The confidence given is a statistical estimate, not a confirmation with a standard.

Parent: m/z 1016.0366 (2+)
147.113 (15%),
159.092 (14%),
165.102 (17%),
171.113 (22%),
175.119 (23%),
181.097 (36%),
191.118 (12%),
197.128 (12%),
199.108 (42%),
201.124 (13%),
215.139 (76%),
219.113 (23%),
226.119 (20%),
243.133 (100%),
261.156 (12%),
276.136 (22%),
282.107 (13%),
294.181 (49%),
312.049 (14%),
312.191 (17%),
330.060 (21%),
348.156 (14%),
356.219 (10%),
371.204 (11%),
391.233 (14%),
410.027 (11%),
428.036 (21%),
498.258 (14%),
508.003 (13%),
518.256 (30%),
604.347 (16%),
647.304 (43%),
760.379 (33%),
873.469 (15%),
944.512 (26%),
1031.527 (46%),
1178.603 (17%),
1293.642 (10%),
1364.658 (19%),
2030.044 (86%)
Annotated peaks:
147.113	y(1)
261.156	y(2)
518.256	y(4)
647.304	y(5)
760.379	y(6)
873.469	y(7)
944.512	y(8)
1031.527	y(9)
1178.603	y(10)
1293.642	y(11)
1364.658	y(12)
243.133	b(2)
356.219	b(3)
371.204	y(3)-H2O
215.139	a(2)
171.113	internal PT-CO
181.097	internal PT-H2O
199.108	internal PT
294.181	internal LPT-H2O
312.191	internal LPT
498.258	internal PTLAD
First choice: LELPTLADFSALLEEQNK - 0.99
Modified residues: none
Chemical formula: C91H147N21O31
Calculated mass: 2030.0572 Da
Mass error: +0.7 ppm
Explained intensity: 63%
Cleavages seen: 13 of 17
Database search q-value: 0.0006
Neutral mass: 2030.059 Da
Order not fixed by the main ion series: L1-E2, P4-L6, E15-Q16

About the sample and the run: The enzyme used for digestion was trypsin.